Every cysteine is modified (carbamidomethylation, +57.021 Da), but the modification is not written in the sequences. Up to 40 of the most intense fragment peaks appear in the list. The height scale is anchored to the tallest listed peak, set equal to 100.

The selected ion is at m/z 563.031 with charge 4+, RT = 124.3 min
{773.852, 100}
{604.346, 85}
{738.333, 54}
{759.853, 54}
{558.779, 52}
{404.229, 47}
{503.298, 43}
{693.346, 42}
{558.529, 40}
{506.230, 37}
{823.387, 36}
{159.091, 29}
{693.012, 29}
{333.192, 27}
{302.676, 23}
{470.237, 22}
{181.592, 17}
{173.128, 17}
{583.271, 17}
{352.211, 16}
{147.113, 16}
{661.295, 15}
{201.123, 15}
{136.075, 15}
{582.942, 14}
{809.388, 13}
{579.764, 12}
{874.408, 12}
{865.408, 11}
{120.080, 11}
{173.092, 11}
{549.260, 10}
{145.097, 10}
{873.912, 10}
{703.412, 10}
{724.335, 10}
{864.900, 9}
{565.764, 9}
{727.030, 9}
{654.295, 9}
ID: ATLVCLISDFYPGAVTVAWK + a calcium ion in place of two protons (+37.947 Da) (site open), 40%
Precursor neutral mass: 2248.095 Da
Ion assignments: [(147.113, "y1"), (333.192, "y2"), (404.229, "y3"), (503.298, "y4"), (604.346, "y5"), (302.676, "y5++"), (703.412, "y6"), (352.211, "y6++"), (173.092, "b2"), (145.097, "a2"), (558.529, "precursor-H2O++++"), (558.779, "precursor-NH3++++"), (173.128, "int. IS-CO"), (201.123, "int. IS"), (120.080, "immonium F"), (136.075, "immonium Y"), (159.091, "immonium W")]

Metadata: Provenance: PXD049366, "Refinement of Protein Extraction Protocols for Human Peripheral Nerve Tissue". In terms of species, the sample is from Homo sapiens. The sample: material: sural nerve tissue, fresh frozen; extract: RIPA buffer, Bullet Blender. The digest was prepared with trypsin. Spectra from Orbitrap Eclipse, fragmentation method HCD.